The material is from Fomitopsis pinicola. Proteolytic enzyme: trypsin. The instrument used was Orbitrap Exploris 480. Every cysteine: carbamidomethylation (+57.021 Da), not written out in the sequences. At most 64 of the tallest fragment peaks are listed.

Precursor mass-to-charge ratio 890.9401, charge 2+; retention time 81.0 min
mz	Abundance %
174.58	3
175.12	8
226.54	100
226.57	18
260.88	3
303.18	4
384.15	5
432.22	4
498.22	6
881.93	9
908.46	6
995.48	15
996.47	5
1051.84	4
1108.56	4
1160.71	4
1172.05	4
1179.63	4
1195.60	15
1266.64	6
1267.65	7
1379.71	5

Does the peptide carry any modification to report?
No modifications to list.

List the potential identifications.
QTGDLASLSFLTDEQR
Est. probability: 99%

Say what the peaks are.
- y_1, 175.12
- y_2, 303.18
- b_4-H2O, 384.15
- y_3, 432.22
- b_5-NH3, 498.22
- prec-H2O++, 881.93
- y_7, 908.46
- y_8, 995.48
- y_9, 1108.56
- y_10, 1195.60
- y_11, 1266.64
- y_11 isotope, 1267.65
- y_12, 1379.71

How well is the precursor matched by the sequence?
We calculate m/z 890.9392, so the error is +1.0 ppm.

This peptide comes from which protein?
uS12 prolyl 3,4-dihydroxylase (DAEQUDRAFT_704824, A0A165STU3, Daedalea quercina), residues 104 to 119; number of other genes with the same peptide: 1.